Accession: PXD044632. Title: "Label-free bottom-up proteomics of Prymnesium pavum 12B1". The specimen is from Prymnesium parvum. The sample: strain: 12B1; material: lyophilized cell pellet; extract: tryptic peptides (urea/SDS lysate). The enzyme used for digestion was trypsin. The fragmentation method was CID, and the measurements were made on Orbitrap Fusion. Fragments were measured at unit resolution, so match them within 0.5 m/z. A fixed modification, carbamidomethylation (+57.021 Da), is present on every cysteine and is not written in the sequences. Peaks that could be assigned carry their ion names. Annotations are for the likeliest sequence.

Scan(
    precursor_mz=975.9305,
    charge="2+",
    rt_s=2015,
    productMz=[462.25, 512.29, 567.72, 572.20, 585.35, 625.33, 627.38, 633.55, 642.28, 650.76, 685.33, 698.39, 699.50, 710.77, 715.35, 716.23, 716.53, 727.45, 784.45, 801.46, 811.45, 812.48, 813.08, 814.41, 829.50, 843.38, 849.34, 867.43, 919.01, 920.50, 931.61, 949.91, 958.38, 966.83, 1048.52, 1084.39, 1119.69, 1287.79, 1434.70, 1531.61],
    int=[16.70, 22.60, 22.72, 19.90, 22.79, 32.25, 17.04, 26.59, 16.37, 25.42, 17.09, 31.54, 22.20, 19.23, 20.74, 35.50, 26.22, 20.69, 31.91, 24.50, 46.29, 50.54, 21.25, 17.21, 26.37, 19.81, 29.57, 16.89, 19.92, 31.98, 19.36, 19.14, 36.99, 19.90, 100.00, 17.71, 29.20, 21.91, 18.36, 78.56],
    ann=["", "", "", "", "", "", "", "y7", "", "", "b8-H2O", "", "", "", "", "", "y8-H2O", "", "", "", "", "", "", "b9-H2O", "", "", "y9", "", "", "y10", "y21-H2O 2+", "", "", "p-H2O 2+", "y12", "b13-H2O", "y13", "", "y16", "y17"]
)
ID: ASSSSPDAEAAGADTSGTAAAR
Confidence in the match: high
Runners-up: n/a
PTMs: none | Formula: C75H123N25O36 | Calculated mass: 1949.8563 Da | Mass error: -5.0 ppm | Bond coverage: 7 of 21 | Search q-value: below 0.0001 | From protein: SAP domain-containing protein (AB1Y20_000751, A0AB34K7J8) | Position in protein: 92-113 | Neutral mass: 1949.846 Da